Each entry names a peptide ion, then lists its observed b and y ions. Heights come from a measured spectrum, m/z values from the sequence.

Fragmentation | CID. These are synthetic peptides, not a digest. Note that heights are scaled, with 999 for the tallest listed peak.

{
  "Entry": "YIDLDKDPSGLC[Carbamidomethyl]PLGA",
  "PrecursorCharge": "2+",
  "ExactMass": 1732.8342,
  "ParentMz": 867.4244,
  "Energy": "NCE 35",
  "mz": [260.160, 277.155, 357.213, 392.182, 505.266, 517.244, 524.253, 557.782, 609.306, 615.295, 620.293, 630.328, 671.837, 687.349, 689.321, 729.351, 737.848, 748.388, 774.381, 785.893, 794.390, 822.901, 863.415, 871.434, 960.467, 986.461, 1047.499, 1104.521, 1114.556, 1217.605, 1229.583, 1342.667, 1377.635, 1457.694, 1474.688, 1570.778, 1587.772],
  "intensity": [12, 34, 496, 143, 56, 745, 5, 55, 11, 14, 185, 65, 28, 109, 86, 120, 101, 181, 73, 149, 813, 530, 1, 26, 39, 251, 169, 82, 206, 999, 246, 70, 974, 146, 4, 1, 6],
  "label": ["y3", "b2", "y4", "b3", "b4", "y5", "b9^2+", "y11^2+", "b11^2+", "y12^2+", "b5", "y6", "y13^2+", "y7", "b12^2+", "y14^2+", "b13^2+", "b6", "y8", "y15^2+", "b14^2+", "b15^2+", "b7", "y9", "b8", "y10", "b9", "b10", "y11", "b11", "y12", "y13", "b12", "y14", "b13", "y15", "b14"]
}

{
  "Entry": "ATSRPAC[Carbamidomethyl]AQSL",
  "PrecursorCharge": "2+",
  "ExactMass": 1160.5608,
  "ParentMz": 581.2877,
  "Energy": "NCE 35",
  "mz": [173.092, 219.134, 260.124, 347.193, 372.677, 408.195, 416.225, 418.230, 451.729, 472.224, 495.245, 513.278, 515.740, 545.769, 578.260, 584.315, 649.297, 744.346, 746.350, 815.383, 902.451, 943.441, 989.483, 1030.474],
  "intensity": [15, 174, 1, 43, 10, 46, 229, 53, 11, 400, 50, 10, 999, 19, 1, 8, 4, 199, 163, 150, 15, 402, 28, 14],
  "label": ["b2", "y2", "b3", "y3", "b7^2+", "b8^2+", "b4", "y4", "y8^2+", "b9^2+", "y9^2+", "b5", "b10^2+", "y10^2+", "y5", "b6", "y6", "b7", "y7", "b8", "y8", "b9", "y9", "b10"]
}

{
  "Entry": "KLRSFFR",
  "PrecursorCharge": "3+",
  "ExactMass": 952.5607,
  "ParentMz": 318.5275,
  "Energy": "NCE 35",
  "mz": [88.063, 161.597, 175.119, 235.132, 242.186, 243.163, 278.648, 322.187, 356.698, 398.287, 413.240, 469.256, 485.319, 556.288, 632.388, 779.456],
  "intensity": [1, 2, 13, 15, 1, 1, 1, 29, 74, 6, 999, 11, 1, 8, 1, 1],
  "label": ["y1^2+", "y2^2+", "y1", "y3^2+", "b2", "b4^2+", "y4^2+", "y2", "y5^2+", "b3", "y6^2+", "y3", "b4", "y4", "b5", "b6"]
}

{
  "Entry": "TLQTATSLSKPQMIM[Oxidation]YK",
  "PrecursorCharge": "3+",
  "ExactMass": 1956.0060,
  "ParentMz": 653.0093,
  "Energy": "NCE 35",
  "mz": [215.139, 229.109, 310.176, 343.198, 351.172, 415.201, 444.245, 457.212, 463.727, 515.282, 516.290, 527.775, 570.296, 571.291, 616.330, 627.833, 628.846, 671.349, 701.336, 703.362, 721.873, 750.908, 757.391, 807.915, 816.446, 824.426, 829.395, 871.944, 903.478, 905.958, 926.447, 928.486, 1031.573, 1054.542, 1128.626, 1141.574, 1254.658],
  "intensity": [42, 4, 14, 19, 3, 10, 27, 9, 18, 37, 15, 45, 158, 96, 46, 66, 34, 50, 6, 10, 259, 30, 140, 409, 20, 6, 228, 999, 22, 23, 28, 6, 9, 5, 1, 5, 1],
  "label": ["b2", "y3^2+", "y2", "b3", "y5^2+", "y6^2+", "b4", "y3", "y7^2+", "b5", "b10^2+", "y8^2+", "y4", "y9^2+", "b6", "y10^2+", "b12^2+", "y11^2+", "y5", "b7", "y12^2+", "b14^2+", "y13^2+", "y14^2+", "b8", "b15^2+", "y6", "y15^2+", "b9", "b16^2+", "y7", "y16^2+", "b10", "y8", "b11", "y9", "y10"]
}

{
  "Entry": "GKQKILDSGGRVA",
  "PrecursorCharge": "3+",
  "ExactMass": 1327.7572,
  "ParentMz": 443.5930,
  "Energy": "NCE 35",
  "mz": [173.116, 186.124, 189.123, 221.642, 230.137, 273.653, 278.184, 314.182, 331.167, 334.726, 345.224, 387.709, 392.240, 402.246, 435.756, 444.251, 459.267, 464.267, 492.777, 508.298, 546.299, 555.361, 570.828, 572.328, 620.362, 636.375, 661.326, 668.445, 774.410, 783.472, 870.504, 887.495],
  "intensity": [4, 269, 6, 4, 13, 128, 94, 79, 23, 318, 10, 21, 502, 194, 71, 1, 594, 35, 6, 330, 999, 252, 26, 783, 29, 11, 691, 124, 135, 79, 10, 66],
  "label": ["y3^2+", "b2", "y2", "b4^2+", "y5^2+", "y6^2+", "b5^2+", "b3", "y7^2+", "b6^2+", "y3", "y8^2+", "b7^2+", "y4", "b8^2+", "y9^2+", "y5", "b9^2+", "b10^2+", "y10^2+", "y6", "b5", "b11^2+", "y11^2+", "b12^2+", "y12^2+", "y7", "b6", "y8", "b7", "b8", "y9"]
}

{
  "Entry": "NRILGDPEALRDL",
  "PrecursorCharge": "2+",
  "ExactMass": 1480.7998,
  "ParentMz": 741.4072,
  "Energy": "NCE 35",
  "mz": [247.129, 271.151, 335.188, 384.235, 403.230, 407.227, 448.235, 483.754, 493.251, 497.319, 516.314, 540.296, 554.341, 587.351, 606.335, 618.346, 669.368, 675.860, 716.394, 766.421, 813.446, 895.463, 928.473, 966.500, 985.495, 1079.584, 1098.579, 1211.663],
  "intensity": [1, 9, 1, 5, 5, 1, 2, 2, 1, 8, 5, 2, 6, 66, 1, 36, 999, 186, 2, 2, 984, 40, 5, 12, 14, 9, 15, 20],
  "label": ["y2", "b2", "b6^2+", "b3", "y3", "y7^2+", "b8^2+", "b9^2+", "y9^2+", "b4", "y4", "b10^2+", "b5", "y5", "y11^2+", "b11^2+", "b6", "b12^2+", "y6", "b7", "y7", "b8", "y8", "b9", "y9", "b10", "y10", "y11"]
}

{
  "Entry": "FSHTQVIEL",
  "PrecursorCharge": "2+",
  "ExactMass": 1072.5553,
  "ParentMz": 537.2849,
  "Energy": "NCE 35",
  "mz": [235.108, 261.145, 301.140, 350.674, 372.167, 374.229, 407.216, 420.235, 471.738, 473.214, 473.297, 601.273, 601.356, 700.341, 702.403, 813.425, 839.462, 926.494, 942.468],
  "intensity": [2, 213, 1, 4, 14, 129, 65, 1, 982, 74, 74, 75, 75, 291, 15, 999, 5, 4, 408],
  "label": ["b2", "y2", "b5^2+", "b6^2+", "b3", "y3", "b7^2+", "y7^2+", "b8^2+", "b4", "y4", "b5", "y5", "b6", "y6", "b7", "y7", "y8", "b8"]
}

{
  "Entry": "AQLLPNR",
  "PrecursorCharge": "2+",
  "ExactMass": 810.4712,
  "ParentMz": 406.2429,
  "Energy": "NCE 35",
  "mz": [175.119, 200.103, 289.162, 306.695, 313.187, 370.724, 386.215, 426.271, 499.299, 523.324, 612.383, 637.367],
  "intensity": [4, 459, 6, 6, 379, 34, 542, 300, 450, 5, 999, 4],
  "label": ["y1", "b2", "y2", "y5^2+", "b3", "y6^2+", "y3", "b4", "y4", "b5", "y5", "b6"]
}

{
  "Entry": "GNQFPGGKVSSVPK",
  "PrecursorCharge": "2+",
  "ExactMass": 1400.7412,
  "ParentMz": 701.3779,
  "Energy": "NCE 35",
  "mz": [244.166, 300.130, 343.234, 393.698, 401.245, 430.266, 443.233, 447.199, 478.282, 517.298, 530.265, 544.251, 551.816, 579.799, 601.273, 615.846, 616.366, 628.325, 658.294, 672.867, 744.461, 786.389, 801.483, 858.504, 885.458, 955.557, 972.490, 1059.522, 1102.625, 1158.590, 1230.684, 1255.643],
  "intensity": [140, 105, 22, 1, 17, 47, 6, 145, 51, 33, 380, 5, 129, 28, 11, 122, 122, 14, 29, 71, 11, 11, 28, 45, 25, 999, 16, 34, 100, 302, 7, 12],
  "label": ["y2", "b3", "y3", "b8^2+", "y8^2+", "y4", "b9^2+", "b4", "y10^2+", "y5", "b11^2+", "b5", "y11^2+", "b12^2+", "b6", "y12^2+", "y6", "b13^2+", "b7", "y13^2+", "y7", "b8", "y8", "y9", "b9", "y10", "b10", "b11", "y11", "b12", "y12", "b13"]
}

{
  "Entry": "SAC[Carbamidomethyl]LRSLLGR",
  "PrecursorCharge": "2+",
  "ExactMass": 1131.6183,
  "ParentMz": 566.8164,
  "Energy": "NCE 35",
  "mz": [159.076, 175.119, 232.140, 273.174, 319.107, 338.166, 345.224, 351.224, 394.708, 407.767, 432.191, 451.250, 458.309, 479.761, 487.782, 523.300, 545.341, 588.292, 675.324, 701.442, 788.408, 814.526, 901.492, 958.514, 974.556],
  "intensity": [4, 147, 190, 8, 211, 9, 207, 36, 7, 213, 40, 15, 296, 568, 144, 100, 999, 235, 147, 64, 322, 59, 535, 659, 12],
  "label": ["b2", "y1", "y2", "y5^2+", "b3", "b6^2+", "y3", "y6^2+", "b7^2+", "y7^2+", "b4", "b8^2+", "y4", "b9^2+", "y8^2+", "y9^2+", "y5", "b5", "b6", "y6", "b7", "y7", "b8", "b9", "y8"]
}

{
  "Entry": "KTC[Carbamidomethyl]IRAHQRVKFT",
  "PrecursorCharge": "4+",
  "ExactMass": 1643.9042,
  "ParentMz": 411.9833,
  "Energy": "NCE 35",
  "mz": [120.066, 217.471, 230.150, 244.139, 247.652, 260.157, 267.134, 289.825, 325.703, 330.187, 332.512, 381.556, 384.545, 389.732, 390.181, 395.229, 417.568, 419.251, 434.235, 458.262, 498.264, 506.277, 571.831, 576.314, 625.849, 628.373, 650.398, 659.366, 708.388, 730.403, 763.430, 778.457, 867.462, 915.516, 986.553],
  "intensity": [15, 1, 1, 1, 1, 1, 17, 1, 2, 3, 1, 8, 11, 5, 4, 3, 6, 5, 4, 5, 144, 999, 3, 2, 37, 9, 2, 2, 27, 1, 1, 1, 1, 1, 1],
  "label": ["y1", "y5^3+", "b2", "b6^3+", "y4^2+", "y6^3+", "y2", "b7^3+", "y5^2+", "b5^2+", "b8^3+", "y9^3+", "b9^3+", "y6^2+", "b3", "y3", "b10^3+", "y10^3+", "b7^2+", "y7^2+", "b8^2+", "y12^3+", "y9^2+", "b9^2+", "b10^2+", "y10^2+", "y5", "b5", "y11^2+", "b6", "b12^2+", "y6", "b7", "y7", "y8"]
}

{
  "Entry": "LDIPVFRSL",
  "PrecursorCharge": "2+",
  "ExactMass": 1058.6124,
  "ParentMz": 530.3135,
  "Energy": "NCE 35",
  "mz": [219.134, 229.118, 311.190, 342.202, 359.716, 375.235, 416.258, 421.250, 439.255, 464.766, 473.771, 522.303, 538.324, 621.372, 685.392, 718.425, 831.509, 841.493, 928.525, 946.536],
  "intensity": [14, 54, 1, 216, 164, 43, 253, 8, 17, 33, 2, 49, 7, 31, 26, 999, 54, 31, 8, 6],
  "label": ["y2", "b2", "y5^2+", "b3", "y6^2+", "y3", "y7^2+", "b7^2+", "b4", "b8^2+", "y8^2+", "y4", "b5", "y5", "b6", "y6", "y7", "b7", "b8", "y8"]
}